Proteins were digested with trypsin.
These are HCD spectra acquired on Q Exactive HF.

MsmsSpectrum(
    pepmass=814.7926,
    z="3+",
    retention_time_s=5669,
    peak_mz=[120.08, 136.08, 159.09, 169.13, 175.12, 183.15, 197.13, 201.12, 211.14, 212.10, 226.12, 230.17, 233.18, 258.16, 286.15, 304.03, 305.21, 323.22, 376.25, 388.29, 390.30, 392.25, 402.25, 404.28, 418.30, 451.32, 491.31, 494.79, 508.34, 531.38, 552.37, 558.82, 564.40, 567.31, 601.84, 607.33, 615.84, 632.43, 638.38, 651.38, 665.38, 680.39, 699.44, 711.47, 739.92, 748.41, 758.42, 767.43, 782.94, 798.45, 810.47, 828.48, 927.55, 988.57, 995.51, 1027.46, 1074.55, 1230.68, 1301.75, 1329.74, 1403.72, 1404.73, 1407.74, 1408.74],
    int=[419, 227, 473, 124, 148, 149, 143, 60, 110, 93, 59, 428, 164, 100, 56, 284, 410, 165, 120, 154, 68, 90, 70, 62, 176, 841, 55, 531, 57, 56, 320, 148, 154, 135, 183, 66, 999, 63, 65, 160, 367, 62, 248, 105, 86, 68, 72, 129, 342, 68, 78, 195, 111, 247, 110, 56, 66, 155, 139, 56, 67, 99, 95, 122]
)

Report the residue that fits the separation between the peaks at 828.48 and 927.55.
With a residue mass of 99.07, valine (V) matches the gap of 99.07.

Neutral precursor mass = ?
Subtract 1.00728 from the m/z and multiply the result by 3: 2441.356 Da.

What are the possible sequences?
[TMTpro]-RIEGLDQNVWVEFTK[TMTpro]
Posterior probability: 0.98

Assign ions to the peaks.
451.32 = y(1); 552.37 = y(2); 699.44 = y(3); 828.48 = y(4); 927.55 = y(5); 988.57 = b(6); 494.79 = b(6)++; 558.82 = b(7)++; 1230.68 = b(8); 615.84 = b(8)++; 1329.74 = b(9); 665.38 = b(9)++; 758.42 = b(10)++; 810.47 = y(4)-H2O; 607.33 = b(8)-NH3++; 1301.75 = a(9); 258.16 = internal-VW-CO; 286.15 = internal-VW; 120.08 = immonium F; 159.09 = immonium W; 305.21 = cleaved tag

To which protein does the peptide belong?
Kynurenine--oxoglutarate transaminase 3 (Kyat3, Q58FK9), residues 44 to 58 (shared; other genes: 1).

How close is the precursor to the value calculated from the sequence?
Theory gives m/z 814.7927; the error is then -0.2 ppm.

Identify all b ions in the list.
b6, b7, b8, b9 and b10.